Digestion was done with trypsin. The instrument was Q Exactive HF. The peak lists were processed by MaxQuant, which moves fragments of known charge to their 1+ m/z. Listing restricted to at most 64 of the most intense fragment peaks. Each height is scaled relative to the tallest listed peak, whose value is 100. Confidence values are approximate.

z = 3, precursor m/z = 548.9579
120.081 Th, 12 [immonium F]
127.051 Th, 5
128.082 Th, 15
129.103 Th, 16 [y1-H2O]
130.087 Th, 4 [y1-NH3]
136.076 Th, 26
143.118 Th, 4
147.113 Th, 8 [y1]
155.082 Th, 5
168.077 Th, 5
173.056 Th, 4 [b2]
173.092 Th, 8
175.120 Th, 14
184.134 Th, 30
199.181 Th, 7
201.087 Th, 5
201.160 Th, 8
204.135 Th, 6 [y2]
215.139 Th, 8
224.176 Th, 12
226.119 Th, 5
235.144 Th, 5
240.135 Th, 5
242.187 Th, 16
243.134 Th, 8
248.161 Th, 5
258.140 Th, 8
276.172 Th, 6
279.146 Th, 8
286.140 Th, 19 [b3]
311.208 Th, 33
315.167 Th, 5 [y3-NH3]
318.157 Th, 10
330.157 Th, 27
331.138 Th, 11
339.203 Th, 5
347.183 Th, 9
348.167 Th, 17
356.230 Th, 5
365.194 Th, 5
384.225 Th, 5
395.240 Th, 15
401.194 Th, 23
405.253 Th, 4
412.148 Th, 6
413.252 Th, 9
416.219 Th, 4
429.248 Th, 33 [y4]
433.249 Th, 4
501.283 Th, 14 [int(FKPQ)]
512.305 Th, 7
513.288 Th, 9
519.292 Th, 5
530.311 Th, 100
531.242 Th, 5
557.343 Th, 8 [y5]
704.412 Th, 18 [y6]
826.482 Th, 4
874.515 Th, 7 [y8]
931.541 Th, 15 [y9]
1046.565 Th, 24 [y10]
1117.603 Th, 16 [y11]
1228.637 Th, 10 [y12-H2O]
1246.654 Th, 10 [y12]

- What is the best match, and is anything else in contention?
  GDLLEAN[+0.9840]GGIFKPQGK
Match confidence: 99%

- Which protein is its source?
  Malate dehydrogenase (mdh1, A0ABY3Z0G5), residues 100 to 115.

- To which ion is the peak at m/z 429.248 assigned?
  The signal at m/z 429.248 is annotated y4: the last 4 residues (PQGK), charge 1+.

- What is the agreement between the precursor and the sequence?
  Theoretical m/z = 548.9579, thus error = 0.0 ppm.